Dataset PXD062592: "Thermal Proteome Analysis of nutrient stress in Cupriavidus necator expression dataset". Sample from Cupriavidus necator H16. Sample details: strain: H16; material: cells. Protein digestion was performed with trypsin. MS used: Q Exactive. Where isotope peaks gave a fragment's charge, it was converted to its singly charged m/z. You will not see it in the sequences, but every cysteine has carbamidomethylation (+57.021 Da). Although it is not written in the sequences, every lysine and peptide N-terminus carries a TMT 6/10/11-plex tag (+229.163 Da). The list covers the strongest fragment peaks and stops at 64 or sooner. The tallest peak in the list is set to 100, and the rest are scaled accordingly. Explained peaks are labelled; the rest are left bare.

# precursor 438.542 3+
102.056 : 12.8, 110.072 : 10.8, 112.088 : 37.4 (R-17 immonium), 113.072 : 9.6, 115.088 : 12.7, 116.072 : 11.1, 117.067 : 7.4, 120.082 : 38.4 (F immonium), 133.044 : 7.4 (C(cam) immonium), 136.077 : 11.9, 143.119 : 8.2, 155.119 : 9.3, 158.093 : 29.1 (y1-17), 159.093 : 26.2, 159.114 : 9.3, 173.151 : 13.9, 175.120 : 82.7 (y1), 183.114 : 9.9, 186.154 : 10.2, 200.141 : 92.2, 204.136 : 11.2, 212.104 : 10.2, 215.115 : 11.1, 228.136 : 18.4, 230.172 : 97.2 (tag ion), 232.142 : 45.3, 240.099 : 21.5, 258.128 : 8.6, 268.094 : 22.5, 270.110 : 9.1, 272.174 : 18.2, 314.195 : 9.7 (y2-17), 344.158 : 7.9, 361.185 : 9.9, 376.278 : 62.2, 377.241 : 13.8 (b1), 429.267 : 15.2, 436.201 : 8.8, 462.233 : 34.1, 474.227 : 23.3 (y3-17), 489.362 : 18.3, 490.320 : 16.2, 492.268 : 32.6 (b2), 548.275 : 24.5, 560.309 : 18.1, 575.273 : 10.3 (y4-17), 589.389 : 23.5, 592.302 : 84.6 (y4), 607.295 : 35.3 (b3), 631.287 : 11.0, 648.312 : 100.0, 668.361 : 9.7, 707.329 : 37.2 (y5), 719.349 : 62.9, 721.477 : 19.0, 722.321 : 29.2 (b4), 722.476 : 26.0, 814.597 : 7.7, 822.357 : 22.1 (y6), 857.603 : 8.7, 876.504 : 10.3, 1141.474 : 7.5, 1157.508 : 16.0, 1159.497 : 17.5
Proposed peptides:
1) FDDDTCRR (prob. 99%)
Calculated monoisotopic mass: 1312.6033 Da | Measured neutral mass: 1312.604 Da | Residues whose order the peaks leave open: T5-R7